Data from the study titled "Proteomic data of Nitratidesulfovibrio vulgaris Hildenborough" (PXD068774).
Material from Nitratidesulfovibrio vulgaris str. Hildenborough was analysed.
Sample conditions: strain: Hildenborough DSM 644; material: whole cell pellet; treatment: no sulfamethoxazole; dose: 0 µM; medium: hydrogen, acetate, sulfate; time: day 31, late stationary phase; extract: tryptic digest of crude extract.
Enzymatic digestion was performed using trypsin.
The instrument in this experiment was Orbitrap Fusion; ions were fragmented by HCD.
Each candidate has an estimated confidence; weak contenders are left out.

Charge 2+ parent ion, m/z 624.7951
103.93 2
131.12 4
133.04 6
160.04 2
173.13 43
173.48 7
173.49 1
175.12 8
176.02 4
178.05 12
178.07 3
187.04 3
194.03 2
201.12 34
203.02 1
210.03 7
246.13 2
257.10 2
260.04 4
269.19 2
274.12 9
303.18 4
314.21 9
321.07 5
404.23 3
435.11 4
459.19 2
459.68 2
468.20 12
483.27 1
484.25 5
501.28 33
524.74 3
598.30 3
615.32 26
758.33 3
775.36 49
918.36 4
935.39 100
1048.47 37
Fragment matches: 133.04: immonium C(cam) | 173.13: a2 | 175.12: y1 | 201.12: b2 | 246.13: internal-IC[Carbamidomethyl]-CO | 274.12: internal-IC[Carbamidomethyl] | 303.18: y2 | 314.21: b3 | 321.07: internal-C[Carbamidomethyl]C[Carbamidomethyl] | 404.23: y3 | 435.11: internal-C[Carbamidomethyl]C[Carbamidomethyl]N | 459.19: y7-H2O++ | 459.68: y7-NH3++ | 468.20: y7++ | 483.27: y4-H2O | 484.25: y4-NH3 | 501.28: y4 | 524.74: y8++ | 598.30: y5-NH3 | 615.32: y5 | 758.33: y6-NH3 | 775.36: y6 | 918.36: y7-NH3 | 935.39: y7 | 1048.47: y8
Leading candidate: SLIC[Carbamidomethyl]C[Carbamidomethyl]NPTQR [very strong]
Mods: carbamidomethylation on C4 and carbamidomethylation on C5 | Molecular formula: C49H85N17O17S2 | Theoretical neutral mass: 1247.5751 Da | Backbone bonds with an ion: 8 of 9 | Protein match: Large ribosomal subunit protein uL30 (rpmD, Q72CG2) | Species: Nitratidesulfovibrio vulgaris | Measured neutral mass: 1247.576 Da